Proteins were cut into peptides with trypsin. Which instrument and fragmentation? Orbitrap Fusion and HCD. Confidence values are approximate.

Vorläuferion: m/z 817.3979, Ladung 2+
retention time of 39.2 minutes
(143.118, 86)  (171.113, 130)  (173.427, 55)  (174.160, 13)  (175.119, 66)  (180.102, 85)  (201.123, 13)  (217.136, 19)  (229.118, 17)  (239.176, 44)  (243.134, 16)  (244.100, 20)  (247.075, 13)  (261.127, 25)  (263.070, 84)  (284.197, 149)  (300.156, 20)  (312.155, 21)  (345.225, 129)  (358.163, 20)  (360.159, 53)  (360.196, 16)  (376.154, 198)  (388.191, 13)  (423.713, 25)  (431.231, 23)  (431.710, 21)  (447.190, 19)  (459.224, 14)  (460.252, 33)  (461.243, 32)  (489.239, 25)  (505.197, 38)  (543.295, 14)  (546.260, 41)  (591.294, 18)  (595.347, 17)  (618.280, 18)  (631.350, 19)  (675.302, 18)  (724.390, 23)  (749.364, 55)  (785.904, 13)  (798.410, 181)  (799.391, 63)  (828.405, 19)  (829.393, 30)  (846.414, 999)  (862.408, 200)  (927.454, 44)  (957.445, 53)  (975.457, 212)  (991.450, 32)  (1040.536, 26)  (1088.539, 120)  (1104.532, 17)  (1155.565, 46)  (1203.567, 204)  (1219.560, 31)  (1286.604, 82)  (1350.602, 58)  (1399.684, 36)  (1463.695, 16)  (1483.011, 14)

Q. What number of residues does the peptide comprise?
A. The peptide has 15 residues.

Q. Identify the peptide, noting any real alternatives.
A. AVLM(ox)DLEPGTMDAVR, probability 0.99

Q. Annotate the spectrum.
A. y1 +R 175.119 | y3 +AV 345.225 | y4 +D 460.252 | y5 +M 591.294 | y7 +GT 749.364 | y8 +P 846.414 | y8^2 423.713 | y9 +E 975.457 | y10 +L 1088.539 | y11 +D 1203.567 | y12 +M(ox) 1350.602 | y13 +L 1463.695 | b2 +AV 171.113 | b3 +L 284.197 | b4 +M(ox) 431.231 | b5 +D 546.260 | y8-H2O 828.405 | y8-NH3 829.393 | y9-H2O 957.445 | y12-CH4SO 1286.604 | y13-CH4SO 1399.684 | b6-CH4SO 595.347 | b7-CH4SO 724.390 | a2 143.118 | internal DL-CO 201.123 | internal DL 229.118 | internal LE 243.134 | internal MD 247.075 | internal LM(ox) 261.127 | internal M(ox)D 263.070 | internal DLE 358.163 | internal VLM(ox) 360.196 | internal LM(ox)D 376.154 | internal LM(ox)DL 489.239 | internal M(ox)DLE 505.197

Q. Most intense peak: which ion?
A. m/z: 846.414 | Ion: y8 | Description: the last 8 residues (PGTMDAVR), charge 1+

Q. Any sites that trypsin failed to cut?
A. Zero.